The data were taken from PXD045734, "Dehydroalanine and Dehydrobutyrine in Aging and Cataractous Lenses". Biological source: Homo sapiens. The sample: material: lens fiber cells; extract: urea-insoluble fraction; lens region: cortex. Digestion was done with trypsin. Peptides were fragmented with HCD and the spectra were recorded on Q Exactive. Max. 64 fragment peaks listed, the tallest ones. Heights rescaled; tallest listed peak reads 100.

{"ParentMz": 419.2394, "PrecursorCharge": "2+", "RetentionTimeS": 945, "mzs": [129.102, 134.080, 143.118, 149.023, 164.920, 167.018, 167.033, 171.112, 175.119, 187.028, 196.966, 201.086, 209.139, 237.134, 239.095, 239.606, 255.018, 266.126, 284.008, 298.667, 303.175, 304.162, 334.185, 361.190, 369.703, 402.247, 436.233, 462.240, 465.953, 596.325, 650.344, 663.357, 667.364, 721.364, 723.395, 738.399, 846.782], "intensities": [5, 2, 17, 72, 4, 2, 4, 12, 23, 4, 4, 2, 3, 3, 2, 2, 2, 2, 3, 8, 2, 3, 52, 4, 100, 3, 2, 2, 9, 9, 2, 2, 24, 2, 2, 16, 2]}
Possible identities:
- VAAH[+57.0215]VQR (90%)
Chemical formula: C35H60N14O10 | Calculated monoisotopic mass: 836.4617 Da | Precursor error: +3.1 ppm | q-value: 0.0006 | From protein: Filensin (BFSP1, Q12934) | Position in protein: 51-57 | Residues whose order the peaks leave open: none
Identified fragments:
369.703 y(6)^2+
334.185 y(5)^2+
667.364 y(5)
175.119 y(1)
143.118 a(2)
738.399 y(6)
171.112 b(2)
596.325 y(4)
298.667 y(4)^2+
361.190 y(6)-NH3^2+
402.247 y(3)
303.175 y(2)
436.233 b(4)
266.126 int(AH[+57.0215])
663.357 b(6)